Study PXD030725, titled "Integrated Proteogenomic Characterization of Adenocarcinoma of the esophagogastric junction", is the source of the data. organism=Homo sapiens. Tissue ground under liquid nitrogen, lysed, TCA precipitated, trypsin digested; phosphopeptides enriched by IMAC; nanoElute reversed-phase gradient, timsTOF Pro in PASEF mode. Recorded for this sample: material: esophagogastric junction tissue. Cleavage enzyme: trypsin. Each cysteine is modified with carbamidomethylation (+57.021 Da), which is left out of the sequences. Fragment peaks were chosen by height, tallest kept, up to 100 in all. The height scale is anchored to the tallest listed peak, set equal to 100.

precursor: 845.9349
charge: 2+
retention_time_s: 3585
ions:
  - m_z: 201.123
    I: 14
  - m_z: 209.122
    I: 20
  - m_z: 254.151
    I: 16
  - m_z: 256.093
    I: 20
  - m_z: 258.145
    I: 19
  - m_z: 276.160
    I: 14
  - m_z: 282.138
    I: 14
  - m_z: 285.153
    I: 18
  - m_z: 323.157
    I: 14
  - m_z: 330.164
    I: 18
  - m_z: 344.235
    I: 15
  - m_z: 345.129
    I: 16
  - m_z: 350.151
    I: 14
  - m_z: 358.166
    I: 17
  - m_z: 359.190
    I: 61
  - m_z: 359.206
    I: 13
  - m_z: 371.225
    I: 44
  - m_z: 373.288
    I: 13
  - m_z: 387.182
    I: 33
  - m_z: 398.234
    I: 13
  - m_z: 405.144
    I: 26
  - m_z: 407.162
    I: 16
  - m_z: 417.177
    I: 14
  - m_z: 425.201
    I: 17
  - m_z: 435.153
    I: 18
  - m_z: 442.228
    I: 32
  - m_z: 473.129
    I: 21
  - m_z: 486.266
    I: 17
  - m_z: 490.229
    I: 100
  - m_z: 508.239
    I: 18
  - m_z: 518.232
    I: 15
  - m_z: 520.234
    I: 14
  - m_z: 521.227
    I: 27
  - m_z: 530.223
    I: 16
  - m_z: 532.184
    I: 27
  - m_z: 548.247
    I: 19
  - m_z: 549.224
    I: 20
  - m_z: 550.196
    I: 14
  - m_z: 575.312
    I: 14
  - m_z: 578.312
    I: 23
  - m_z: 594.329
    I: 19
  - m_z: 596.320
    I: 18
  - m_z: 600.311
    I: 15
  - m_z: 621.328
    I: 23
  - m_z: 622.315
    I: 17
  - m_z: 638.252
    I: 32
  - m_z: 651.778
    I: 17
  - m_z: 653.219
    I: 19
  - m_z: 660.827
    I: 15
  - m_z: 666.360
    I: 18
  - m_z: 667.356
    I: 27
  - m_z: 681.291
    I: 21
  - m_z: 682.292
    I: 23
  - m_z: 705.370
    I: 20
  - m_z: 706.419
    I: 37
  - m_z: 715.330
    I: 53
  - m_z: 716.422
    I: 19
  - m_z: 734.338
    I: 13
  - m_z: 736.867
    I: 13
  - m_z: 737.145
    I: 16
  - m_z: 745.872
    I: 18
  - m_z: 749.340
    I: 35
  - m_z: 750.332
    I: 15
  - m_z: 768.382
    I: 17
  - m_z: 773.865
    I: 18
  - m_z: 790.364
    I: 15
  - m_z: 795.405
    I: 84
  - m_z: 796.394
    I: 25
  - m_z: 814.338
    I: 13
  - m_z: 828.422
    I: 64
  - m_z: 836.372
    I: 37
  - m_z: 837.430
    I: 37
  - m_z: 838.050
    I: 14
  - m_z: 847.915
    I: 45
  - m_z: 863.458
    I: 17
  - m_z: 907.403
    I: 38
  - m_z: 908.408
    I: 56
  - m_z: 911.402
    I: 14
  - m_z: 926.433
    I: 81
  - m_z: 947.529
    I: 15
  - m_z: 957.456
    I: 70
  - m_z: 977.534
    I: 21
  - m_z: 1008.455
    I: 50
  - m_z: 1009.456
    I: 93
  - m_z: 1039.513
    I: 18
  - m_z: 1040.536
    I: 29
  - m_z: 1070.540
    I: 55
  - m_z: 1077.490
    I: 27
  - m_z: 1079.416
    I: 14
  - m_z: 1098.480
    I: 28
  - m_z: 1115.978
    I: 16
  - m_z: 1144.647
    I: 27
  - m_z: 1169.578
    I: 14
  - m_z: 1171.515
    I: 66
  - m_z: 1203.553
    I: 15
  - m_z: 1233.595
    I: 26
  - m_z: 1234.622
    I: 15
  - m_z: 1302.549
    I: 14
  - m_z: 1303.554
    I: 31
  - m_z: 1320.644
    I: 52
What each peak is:
| m/z | ion |
|---|---|
| 486.266 | y5 |
| 600.311 | y6 +N |
| 715.330 | y7 +D |
| 828.422 | y8 +L |
| 957.456 | y9 +E |
| 1070.540 | y10 +L |
| 1233.595 | y11 +Y |
| 1320.644 | y12 +S |
| 660.827 | y12^2 |
| 745.872 | y14^2 +GL |
| 201.123 | b2 +IS |
| 258.145 | b3 +G |
| 371.225 | b4 +L |
| 621.328 | b6 +SY |
| 863.458 | b8 +LE |
| 736.867 | y14-H2O^2 |
| 837.430 | prec-NH3^2 |
Best match: ISGLSYLELDNPAGNK
Conf.: 0.99
Close rivals: n/a
Modifications: none
Formula: C74H119N19O26
Calculated mass: 1689.8574 Da
Error: -1.3 ppm
From protein: Complement component C7 (C7, P10643)
Taxon: Homo sapiens
Stretches of unproven order: I1-S2, P12-K16